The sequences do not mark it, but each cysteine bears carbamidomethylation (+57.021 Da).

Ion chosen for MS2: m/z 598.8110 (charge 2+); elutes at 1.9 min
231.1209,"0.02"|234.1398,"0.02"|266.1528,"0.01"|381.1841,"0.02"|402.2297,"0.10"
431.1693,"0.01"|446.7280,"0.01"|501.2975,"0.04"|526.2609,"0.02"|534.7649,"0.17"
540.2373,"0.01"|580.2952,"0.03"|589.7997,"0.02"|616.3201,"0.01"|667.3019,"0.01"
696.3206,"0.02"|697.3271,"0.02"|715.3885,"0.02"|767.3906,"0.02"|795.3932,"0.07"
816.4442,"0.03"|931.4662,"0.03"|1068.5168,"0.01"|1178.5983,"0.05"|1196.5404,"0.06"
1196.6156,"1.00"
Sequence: KHDTVDVPASK
Reliability: 99%
Backbone bonds with an ion: 9 of 10; Specificity: one end was not made by the enzyme; Order not fixed by the main ion series: S10-K11
Ions assigned: {"234.1398": "y2", "402.2297": "y4", "501.2975": "y5", "616.3201": "y6", "715.3885": "y7", "816.4442": "y8", "931.4662": "y9", "1068.5168": "y10", "534.7649": "y10(2+)", "381.1841": "b3", "696.3206": "b6", "795.3932": "b7", "446.7280": "b8(2+)", "526.2609": "y10-NH3(2+)", "589.7997": "prec-H2O(2+)", "1196.6156": "prec", "431.1693": "int DTVD"}

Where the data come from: Proteins were cut into peptides with trypsin.